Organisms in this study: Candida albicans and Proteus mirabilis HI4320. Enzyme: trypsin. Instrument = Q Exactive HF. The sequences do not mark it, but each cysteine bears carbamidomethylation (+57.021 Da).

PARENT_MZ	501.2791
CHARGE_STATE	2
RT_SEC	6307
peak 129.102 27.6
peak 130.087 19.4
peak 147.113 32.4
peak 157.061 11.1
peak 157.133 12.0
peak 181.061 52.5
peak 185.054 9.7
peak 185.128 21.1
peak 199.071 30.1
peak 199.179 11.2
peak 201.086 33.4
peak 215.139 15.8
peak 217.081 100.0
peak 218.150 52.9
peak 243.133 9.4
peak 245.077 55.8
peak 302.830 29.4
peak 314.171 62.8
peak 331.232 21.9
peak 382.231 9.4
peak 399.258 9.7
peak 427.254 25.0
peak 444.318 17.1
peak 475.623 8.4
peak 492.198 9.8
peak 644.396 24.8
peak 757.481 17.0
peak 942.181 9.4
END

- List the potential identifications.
  DELAELLAK
How sure: very high, 99%

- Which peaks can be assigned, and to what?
  217.081 → a2
314.171 → int(ELA)
245.077 → b2
218.150 → y2
201.086 → int(AE)
147.113 → y1
129.102 → y1-H2O
427.254 → int(LAEL)
644.396 → y6
331.232 → y3
185.128 → int(LA)
130.087 → y1-NH3
444.318 → y4
757.481 → y7
215.139 → int(EL-CO)
157.133 → int(LA-CO)
243.133 → int(EL)

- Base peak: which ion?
  You are looking at a2 at m/z 217.081, which corresponds to the first 2 residues (DE), charge 1+, minus CO.